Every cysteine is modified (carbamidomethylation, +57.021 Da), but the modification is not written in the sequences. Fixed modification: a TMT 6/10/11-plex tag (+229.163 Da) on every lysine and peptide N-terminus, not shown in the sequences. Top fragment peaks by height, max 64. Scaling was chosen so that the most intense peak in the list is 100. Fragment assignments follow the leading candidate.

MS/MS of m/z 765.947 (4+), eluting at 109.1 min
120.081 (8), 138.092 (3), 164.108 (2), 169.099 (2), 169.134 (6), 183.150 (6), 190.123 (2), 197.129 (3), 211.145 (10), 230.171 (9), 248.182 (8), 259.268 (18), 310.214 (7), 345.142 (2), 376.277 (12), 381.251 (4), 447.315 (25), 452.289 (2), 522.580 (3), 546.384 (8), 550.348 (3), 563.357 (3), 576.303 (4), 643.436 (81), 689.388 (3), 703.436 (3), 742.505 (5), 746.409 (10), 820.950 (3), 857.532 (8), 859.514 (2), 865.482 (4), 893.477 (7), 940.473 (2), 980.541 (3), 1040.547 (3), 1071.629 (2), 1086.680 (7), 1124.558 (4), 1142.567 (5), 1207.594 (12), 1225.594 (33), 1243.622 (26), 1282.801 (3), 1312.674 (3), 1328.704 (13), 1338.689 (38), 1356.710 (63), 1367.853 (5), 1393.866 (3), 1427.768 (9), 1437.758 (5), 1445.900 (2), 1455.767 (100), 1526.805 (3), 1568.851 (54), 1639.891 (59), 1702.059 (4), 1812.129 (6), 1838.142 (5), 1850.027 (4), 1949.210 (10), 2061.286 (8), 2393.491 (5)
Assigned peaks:
m/z 376.277: y1
m/z 447.315: y2
m/z 546.384: y3
m/z 643.436: y4
m/z 742.505: y5
m/z 857.532: y6
m/z 940.473: b8
m/z 1142.567: b10
m/z 1243.622: b11
m/z 1356.710: b12
m/z 1455.767: b13
m/z 1568.851: b14
m/z 1639.891: b15
m/z 1850.027: b17
m/z 1124.558: b10-H2O
m/z 1338.689: b12-H2O
m/z 1437.758: b13-H2O
m/z 1328.704: a12
m/z 1427.768: a13
m/z 169.099: int(AP)
m/z 169.134: int(VP-CO)
m/z 183.150: int(PL-CO)
m/z 197.129: int(VP)
m/z 211.145: int(PL)
m/z 310.214: int(PLV)
m/z 381.251: int(VLAP)
m/z 452.289: int(PLVAA)
m/z 230.171: tag ion
Proposed sequence: HSTGGVGDTTTLVLAPLVAALDVPVAK 99%
Modifications: only the fixed ones; Theoretical neutral mass: 3059.7636 Da; Explained intensity: 73%; Bonds covered: 14 of 26; Protein match: Pyrimidine-nucleoside phosphorylase (pdp, P39142); Organism: Bacillus subtilis; Order not shown by the fragments: H1-D8, P16-L17, V18-L21

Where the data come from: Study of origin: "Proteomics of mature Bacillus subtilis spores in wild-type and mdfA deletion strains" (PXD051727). Species of origin: Bacillus subtilis PY79. Sample details: strain: PY79; material: mature spores; extract: high pH reversed-phase peptide fraction; fraction: 7. The digestion used trypsin. What were the spectra measured on? Orbitrap Fusion.